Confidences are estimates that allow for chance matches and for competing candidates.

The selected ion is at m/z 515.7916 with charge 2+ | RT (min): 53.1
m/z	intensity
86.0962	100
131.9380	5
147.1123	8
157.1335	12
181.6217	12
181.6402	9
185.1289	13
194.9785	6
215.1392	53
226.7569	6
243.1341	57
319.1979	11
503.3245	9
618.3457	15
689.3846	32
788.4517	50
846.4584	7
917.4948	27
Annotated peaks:
147.1123  y1 +K
319.1979  y3 +AT
503.3245  y5 +AL
618.3457  y6 +D
689.3846  y7 +A
788.4517  y8 +V
917.4948  y9 +E
243.1341  b2 +IE
215.1392  a2
157.1335  internal AL-CO
185.1289  internal AL
86.0962  imm. L/I
Putative IDs:
1. IEVADALATK, 0.99
Modifications: none; Formula: C45H79N11O16; Mass error: -1.9 ppm; Explained intensity: 89%; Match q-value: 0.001; Observed mass: 1029.569 Da

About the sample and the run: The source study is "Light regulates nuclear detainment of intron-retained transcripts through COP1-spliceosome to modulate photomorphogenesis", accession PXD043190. Derived from Arabidopsis thaliana. Sample conditions: genotype: DCS3 overexpression (HA tag); treatment: immunoprecipitation bait DCS3 (HA tag). Proteolytic enzyme: trypsin. Acquisition: HCD on Orbitrap Fusion.